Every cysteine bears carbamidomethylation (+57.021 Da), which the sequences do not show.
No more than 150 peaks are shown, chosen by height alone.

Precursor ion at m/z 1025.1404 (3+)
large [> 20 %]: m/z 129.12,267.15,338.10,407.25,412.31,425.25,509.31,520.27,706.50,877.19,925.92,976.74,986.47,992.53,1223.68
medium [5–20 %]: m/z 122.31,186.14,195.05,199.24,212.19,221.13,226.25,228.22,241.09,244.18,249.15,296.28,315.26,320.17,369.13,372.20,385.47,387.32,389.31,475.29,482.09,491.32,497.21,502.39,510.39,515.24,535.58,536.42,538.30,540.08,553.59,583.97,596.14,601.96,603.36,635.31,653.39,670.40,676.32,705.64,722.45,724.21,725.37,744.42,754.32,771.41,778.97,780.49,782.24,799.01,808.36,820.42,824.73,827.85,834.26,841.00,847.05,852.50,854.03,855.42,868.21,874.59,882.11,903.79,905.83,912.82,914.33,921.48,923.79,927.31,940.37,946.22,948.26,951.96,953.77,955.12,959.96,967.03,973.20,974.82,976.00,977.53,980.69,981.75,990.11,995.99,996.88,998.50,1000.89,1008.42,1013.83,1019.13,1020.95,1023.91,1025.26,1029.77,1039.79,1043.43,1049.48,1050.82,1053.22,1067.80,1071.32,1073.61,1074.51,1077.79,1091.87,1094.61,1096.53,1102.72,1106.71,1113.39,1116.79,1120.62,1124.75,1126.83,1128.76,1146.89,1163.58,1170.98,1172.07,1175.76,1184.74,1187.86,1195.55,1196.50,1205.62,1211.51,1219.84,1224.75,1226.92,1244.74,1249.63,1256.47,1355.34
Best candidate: EHASIDAQSGAGVPNPSTSAS(ph)PKKS(ph)PPPAK (prob. 80%) / EHASIDAQSGAGVPNPSTS(ph)ASPKKS(ph)PPPAK (prob. 10%)
The doubt is over which residue is modified.
Source protein: NAD-dependent protein deacetylase sirtuin-2 (SIRT2, Q8IXJ6) | Position in protein: 348-377 | Organism: Homo sapiens | Measured neutral mass: 3072.399 Da
Ion assignments (top candidate): y5 509.31 | precursor-H3PO4(3+) 992.53 | b3 338.10 | y1-H2O 129.12 | b2 267.15 | y4 412.31 | b4-H2O 407.25 | b13 1223.68 | y17(2+) 925.92 | b4 425.25 | y7-H3PO4 706.50 | y15(2+) 820.42 | b8 852.50 | b6 653.39 | b2-H2O 249.15 | y9 1029.77 | y25-H3PO4(2+) 1219.84 | b13-H2O 1205.62 | y10 1196.50 | b9-H2O 921.48 | b3-H2O 320.17 | y23(2+) 1175.76 | b6-H2O 635.31 | y5 iso1 510.39 | y3 315.26 | y6 676.32 | y28-H3PO4(2+) 1355.34 | b13 iso1 1224.75 | b5 538.30 | y20(2+) 1039.79 | y11-H2O 1249.63

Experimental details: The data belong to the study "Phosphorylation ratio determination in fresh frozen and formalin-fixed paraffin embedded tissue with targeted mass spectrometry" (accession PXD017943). Sample: Homo sapiens. The sample: material: formalin-fixed paraffin-embedded brain tissue; clinical group: glioblastoma multiforme. MS instrument: Orbitrap Fusion Lumos. MS2 resolution: low (0.5 m/z tolerance).